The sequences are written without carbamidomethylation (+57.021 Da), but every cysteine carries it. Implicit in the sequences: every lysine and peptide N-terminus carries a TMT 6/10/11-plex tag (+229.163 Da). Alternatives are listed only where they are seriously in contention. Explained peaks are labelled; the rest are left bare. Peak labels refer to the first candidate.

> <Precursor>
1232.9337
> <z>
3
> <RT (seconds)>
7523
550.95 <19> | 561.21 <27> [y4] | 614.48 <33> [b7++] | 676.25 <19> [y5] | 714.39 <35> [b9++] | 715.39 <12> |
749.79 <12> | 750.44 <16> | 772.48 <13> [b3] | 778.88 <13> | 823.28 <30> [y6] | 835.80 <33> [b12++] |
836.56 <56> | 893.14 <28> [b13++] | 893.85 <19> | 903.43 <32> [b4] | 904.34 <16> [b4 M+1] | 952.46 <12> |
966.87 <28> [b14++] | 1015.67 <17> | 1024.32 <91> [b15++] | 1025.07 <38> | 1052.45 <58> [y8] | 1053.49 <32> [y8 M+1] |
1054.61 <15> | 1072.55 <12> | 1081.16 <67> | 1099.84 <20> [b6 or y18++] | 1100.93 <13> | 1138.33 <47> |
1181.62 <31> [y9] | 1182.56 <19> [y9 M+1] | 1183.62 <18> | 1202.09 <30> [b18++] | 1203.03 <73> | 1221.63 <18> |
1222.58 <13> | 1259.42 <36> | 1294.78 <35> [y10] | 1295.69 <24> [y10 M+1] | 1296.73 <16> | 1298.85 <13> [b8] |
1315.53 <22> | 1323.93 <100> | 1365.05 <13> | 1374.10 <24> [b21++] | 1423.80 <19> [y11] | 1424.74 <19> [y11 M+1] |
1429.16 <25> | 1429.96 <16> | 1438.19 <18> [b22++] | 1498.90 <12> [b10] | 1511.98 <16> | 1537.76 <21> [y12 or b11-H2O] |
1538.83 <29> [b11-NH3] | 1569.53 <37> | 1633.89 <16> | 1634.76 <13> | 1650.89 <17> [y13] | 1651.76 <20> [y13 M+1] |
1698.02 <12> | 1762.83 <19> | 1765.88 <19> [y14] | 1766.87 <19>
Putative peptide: KANMPVQAEAGDNFDLNELETQFDEQER
Confidence: very strong, 99%
Modifications: only the fixed ones
Chemical formula: C152[13C]8H248N40[15N]2O56S
Precursor mass error: +0.4 ppm
Matched intensity: 50%
Protein match: V-type proton ATPase subunit a (PAPYR_10425, A0ABQ8U8U1)
Position in protein: 82-109
Observed mass: 3695.779 Da

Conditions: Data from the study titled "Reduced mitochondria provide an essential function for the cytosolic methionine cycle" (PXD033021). Species sampled: Paratrimastix pyriformis. The protein sample was treated with trypsin for digestion. How were the spectra acquired? On Orbitrap Fusion, using CID. Fragment tolerance: 0.5 m/z.